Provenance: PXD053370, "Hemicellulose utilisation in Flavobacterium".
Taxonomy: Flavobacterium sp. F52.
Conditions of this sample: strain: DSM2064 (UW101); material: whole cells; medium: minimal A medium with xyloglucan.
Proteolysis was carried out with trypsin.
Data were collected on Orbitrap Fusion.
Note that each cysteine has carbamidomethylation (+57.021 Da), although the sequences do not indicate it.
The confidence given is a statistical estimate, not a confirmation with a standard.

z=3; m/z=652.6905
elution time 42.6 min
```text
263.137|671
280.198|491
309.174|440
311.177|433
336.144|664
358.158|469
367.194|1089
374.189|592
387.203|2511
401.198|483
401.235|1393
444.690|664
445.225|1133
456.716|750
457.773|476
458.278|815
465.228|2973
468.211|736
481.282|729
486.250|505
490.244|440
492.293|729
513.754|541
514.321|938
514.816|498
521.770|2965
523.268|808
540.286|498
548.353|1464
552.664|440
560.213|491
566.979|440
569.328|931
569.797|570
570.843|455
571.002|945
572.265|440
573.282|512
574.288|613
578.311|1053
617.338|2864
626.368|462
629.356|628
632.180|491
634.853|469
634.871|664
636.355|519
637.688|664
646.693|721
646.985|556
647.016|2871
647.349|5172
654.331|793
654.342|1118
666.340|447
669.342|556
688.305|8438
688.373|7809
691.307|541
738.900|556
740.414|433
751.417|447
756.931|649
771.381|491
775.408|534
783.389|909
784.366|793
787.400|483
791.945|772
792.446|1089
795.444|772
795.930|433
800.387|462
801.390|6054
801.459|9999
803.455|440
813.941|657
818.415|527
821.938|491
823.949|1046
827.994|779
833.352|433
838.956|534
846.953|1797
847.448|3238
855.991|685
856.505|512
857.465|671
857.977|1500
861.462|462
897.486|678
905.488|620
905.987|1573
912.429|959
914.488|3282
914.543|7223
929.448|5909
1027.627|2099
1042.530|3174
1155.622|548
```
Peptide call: KNMAQDIQLLIAHLGYK
How sure: 90%
Modified residues: none
Theoretical neutral mass: 1955.0663 Da
Precursor mass error: -8.5 ppm
Backbone bonds with an ion: 16 of 16
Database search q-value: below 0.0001
Peak assignments: 367.194 is y3; 617.338 is y5; 309.174 is y5^2; 688.373 is y6; 801.459 is y7; 401.235 is y7^2; 914.543 is y8; 457.773 is y8^2; 1027.627 is y9; 514.321 is y9^2; 791.945 is y14^2; 857.465 is y15^2; 914.488 is y16^2; 374.189 is b3; 445.225 is b4; 573.282 is b5; 688.305 is b6; 801.390 is b7; 401.198 is b7^2; 929.448 is b8; 465.228 is b8^2; 1042.530 is b9; 521.770 is b9^2; 1155.622 is b10; 578.311 is b10^2; 634.853 is b11^2; 738.900 is b13^2; 795.444 is b14^2; 823.949 is b15^2; 905.488 is b16^2; 626.368 is y11-NH3^2; 905.987 is y16-NH3^2; 336.144 is b6-NH3^2; 783.389 is b7-H2O; 784.366 is b7-NH3; 912.429 is b8-NH3; 456.716 is b8-NH3^2; 569.797 is b10-NH3^2; 646.693 is prec-H2O^3; 647.016 is prec-NH3^3; 647.349 is prec-NH3^3 M+1; 792.446 is y14^2 M+1